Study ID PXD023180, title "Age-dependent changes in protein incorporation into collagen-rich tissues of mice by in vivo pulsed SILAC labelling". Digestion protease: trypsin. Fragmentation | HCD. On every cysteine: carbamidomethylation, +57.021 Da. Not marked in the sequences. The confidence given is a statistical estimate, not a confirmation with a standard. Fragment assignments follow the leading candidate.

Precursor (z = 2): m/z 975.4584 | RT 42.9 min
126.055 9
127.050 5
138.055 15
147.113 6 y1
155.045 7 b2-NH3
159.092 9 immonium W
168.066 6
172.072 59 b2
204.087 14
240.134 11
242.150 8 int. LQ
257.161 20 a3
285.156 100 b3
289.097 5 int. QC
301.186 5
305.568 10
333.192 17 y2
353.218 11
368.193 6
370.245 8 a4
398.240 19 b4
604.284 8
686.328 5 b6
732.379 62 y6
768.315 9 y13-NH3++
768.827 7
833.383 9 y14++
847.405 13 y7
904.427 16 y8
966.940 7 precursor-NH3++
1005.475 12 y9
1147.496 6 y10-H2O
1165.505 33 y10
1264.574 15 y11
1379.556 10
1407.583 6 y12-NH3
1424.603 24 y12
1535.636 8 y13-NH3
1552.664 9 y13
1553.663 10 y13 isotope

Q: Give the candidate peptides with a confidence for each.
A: GNLLQCVCTGN(+0.98)GRGEWK
Match confidence: 90%

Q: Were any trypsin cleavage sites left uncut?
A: Count: 1. Location: after R13.